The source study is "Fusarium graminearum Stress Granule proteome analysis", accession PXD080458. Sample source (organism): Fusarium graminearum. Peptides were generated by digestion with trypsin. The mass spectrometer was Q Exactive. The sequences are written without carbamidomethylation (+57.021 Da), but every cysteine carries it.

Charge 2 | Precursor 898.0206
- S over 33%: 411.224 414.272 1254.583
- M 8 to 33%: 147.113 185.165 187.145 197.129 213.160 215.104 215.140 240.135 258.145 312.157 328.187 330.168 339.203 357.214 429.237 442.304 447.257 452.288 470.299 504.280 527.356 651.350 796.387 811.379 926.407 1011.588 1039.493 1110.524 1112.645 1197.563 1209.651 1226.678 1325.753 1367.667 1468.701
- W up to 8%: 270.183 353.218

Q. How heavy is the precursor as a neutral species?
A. It comes to 1794.027 Da, via (m/z − 1.00728) × 2.

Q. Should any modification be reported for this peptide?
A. No, none.

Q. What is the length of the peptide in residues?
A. Its length is 18 residues.

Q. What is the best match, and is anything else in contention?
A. VLGSLVNTGGEIQIPGIK
Match confidence: very high
Competing matches: none in contention

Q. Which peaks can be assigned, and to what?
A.
y4 414.272
y12 1226.678
y10 1011.588
b4 357.214
b2 213.160
a2 185.165
internal LGS-H2O 240.135
y13 1325.753
b5 470.299
b4-H2O 339.203
internal LGS 258.145
a5 442.304
y5 527.356
b5-H2O 452.288
y12-NH3 1209.651
y1 147.113
b3 270.183
Likely interfering peptide: VDLTIGSALDCFGGSGVK, charge 2, m/z 898.45; its peaks: b2 215.104, b3 328.187, b4 429.237, y5 447.257, y6 504.280, y7 651.350, y8 811.379, y9 926.407, y10 1039.493, y11 1110.524, y12 1197.563, y13 1254.583, y14 1367.667